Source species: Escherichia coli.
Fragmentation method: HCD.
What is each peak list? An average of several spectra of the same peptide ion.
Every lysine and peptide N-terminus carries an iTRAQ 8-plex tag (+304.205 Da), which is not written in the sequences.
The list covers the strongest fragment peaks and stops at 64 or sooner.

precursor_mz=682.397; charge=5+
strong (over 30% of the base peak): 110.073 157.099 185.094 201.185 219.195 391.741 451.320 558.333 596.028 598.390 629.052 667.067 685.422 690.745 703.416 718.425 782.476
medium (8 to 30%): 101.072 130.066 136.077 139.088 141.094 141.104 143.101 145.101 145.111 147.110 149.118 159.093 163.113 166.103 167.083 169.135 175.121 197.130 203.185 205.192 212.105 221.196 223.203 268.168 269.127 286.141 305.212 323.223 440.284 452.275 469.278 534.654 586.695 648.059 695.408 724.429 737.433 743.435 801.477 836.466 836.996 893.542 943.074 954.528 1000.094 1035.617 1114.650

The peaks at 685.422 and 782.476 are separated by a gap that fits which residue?
The match is proline (P): gap 97.054, residue mass 97.053.

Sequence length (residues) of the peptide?
25 residues long.

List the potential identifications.
1. FQQAGHKPVALVGGATGLIGDPSFK | 99%

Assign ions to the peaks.
- imm Q, 101.072
- imm H, 110.073
- internal VG, 157.099
- internal PS-H2O, 167.083
- internal PV-CO, 169.135
- internal PS, 185.094
- internal PV, 197.130
- internal PVA, 268.168
- internal IGD, 286.141
- cleaved tag, 305.212
- y4 2+, 391.741
- y1, 451.320
- b7 3+, 469.278
- b9 3+, 534.654
- b10 3+, 558.333
- b11 3+, 596.028
- y2, 598.390
- b12 3+, 629.052
- b13 3+, 648.059
- b14 3+, 667.067
- y3, 685.422
- b15 3+, 690.745
- b7 2+, 703.416
- b16 3+, 724.429
- b17 3+, 743.435
- y4, 782.476
- b9 2+, 801.477
- b5, 836.466
- b10 2+, 836.996
- b11 2+, 893.542
- b12 2+, 943.074
- y6, 954.528
- b14 2+, 1000.094
- b15 2+, 1035.617
- b17 2+, 1114.650

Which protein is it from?
Tyrosine--tRNA ligase (tyrS, P0AGJ9), residues 61 to 85.

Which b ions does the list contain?
b5, b7, b9, b10, b11, b12, b13, b14, b15, b16 and b17.

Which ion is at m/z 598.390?
The signal at m/z 598.390 corresponds to y2, namely the last 2 residues (FK), charge 1+.